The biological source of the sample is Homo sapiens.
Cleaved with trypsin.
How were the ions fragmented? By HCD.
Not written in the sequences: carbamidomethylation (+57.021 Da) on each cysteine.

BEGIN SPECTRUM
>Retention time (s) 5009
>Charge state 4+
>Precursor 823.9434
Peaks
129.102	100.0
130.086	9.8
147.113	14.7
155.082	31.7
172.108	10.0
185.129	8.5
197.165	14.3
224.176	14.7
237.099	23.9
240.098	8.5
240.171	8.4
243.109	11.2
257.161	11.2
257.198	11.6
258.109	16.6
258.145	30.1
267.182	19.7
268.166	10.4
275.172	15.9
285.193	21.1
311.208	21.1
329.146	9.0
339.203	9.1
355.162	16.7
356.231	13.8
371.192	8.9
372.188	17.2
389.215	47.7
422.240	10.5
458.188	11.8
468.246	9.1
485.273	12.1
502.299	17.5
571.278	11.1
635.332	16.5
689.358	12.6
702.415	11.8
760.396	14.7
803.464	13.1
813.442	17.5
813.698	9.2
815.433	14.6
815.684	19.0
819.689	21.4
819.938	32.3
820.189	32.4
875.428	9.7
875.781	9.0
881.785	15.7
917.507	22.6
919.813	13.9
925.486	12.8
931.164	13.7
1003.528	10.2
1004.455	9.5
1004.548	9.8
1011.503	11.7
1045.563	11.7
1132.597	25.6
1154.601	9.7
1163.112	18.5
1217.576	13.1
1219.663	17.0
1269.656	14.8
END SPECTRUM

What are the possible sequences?
  [Carbamyl]-KLAEQELIETSERVQLLHSQNTSLINQK	0.99

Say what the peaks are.
129.102 y1-H2O
130.086 y1-NH3
147.113 y1
172.108 b1
185.129 LA internal
240.098 EQ-H2O internal
243.109 QN internal
257.161 y2-H2O
257.198 a2
258.109 EQ internal
258.145 y2-NH3
267.182 b2-H2O
268.166 b2-NH3
275.172 y2
285.193 b2
329.146 AEQ internal
339.203 b3-NH3
356.231 b3
371.192 QEL internal
372.188 y3-NH3
389.215 y3
458.188 AEQE internal
468.246 b4-NH3
485.273 b4
502.299 y4
635.332 y11++
702.415 y6
803.464 y7
813.442 y21+++
819.689 p-NH3++++
819.938 p-NH3++++ isotope
820.189 p-NH3++++ 2nd isotope
917.507 y8
931.164 b24+++
1003.528 y26+++
1004.548 y17++
1045.563 y9
1132.597 y10
1154.601 y20-NH3++
1163.112 y20++
1219.663 y21++
1269.656 y11

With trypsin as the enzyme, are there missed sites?
Yes, 2: after K1 and R13.

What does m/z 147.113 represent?
m/z 147.113 is y1: the last residue (K), charge 1+.

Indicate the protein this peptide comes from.
Myosin-6 (MYH6, P13533), residues 1702 to 1729 (shared; other genes: 1).

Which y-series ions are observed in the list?
y1, y2, y3, y4, y6, y7, y8, y9, y10, y11, y17, y20, y21 and y26.